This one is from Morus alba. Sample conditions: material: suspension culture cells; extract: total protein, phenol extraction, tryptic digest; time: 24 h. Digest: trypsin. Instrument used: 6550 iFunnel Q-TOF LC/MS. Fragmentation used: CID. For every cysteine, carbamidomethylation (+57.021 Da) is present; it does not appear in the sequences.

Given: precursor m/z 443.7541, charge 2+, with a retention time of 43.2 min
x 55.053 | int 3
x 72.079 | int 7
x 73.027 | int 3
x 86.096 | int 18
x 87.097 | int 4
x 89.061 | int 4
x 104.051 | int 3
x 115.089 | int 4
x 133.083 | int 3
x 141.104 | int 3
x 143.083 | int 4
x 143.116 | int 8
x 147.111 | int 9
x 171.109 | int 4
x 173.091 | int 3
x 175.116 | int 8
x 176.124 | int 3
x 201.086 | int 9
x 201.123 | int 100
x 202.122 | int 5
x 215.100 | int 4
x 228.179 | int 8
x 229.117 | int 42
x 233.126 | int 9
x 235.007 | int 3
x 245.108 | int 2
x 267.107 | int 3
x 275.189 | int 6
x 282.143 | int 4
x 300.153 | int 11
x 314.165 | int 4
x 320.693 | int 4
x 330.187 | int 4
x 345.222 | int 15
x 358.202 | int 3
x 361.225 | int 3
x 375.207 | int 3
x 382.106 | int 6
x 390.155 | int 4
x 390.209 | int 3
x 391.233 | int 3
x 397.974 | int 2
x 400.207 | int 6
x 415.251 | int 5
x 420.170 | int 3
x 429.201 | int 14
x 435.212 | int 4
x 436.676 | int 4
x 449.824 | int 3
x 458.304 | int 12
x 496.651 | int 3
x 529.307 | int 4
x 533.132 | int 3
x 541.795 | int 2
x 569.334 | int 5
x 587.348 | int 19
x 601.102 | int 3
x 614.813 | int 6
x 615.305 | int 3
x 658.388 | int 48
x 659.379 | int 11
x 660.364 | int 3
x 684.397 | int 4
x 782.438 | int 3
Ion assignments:
ion	m/z
y1 +R	175.116
y3 +AV	345.222
y4 +I	458.304
y5 +E	587.348
y6 +A	658.388
b2 +DL	229.117
b3 +A	300.153
b4 +E	429.201
y5-H2O	569.334
y6-H2O++	320.693
b3-H2O	282.143
a2	201.123
internal AE-CO	173.091
internal AE	201.086
immonium V	72.079
immonium L/I	86.096
Potential peptides:
1) DLAEIAVR 99%
Mods: none | Elemental formula: C38H67N11O13 | Monoisotopic mass: 885.4920 Da | Error: +1.9 ppm | Intensity explained: 61% | Backbone bonds with an ion: 5 of 7 | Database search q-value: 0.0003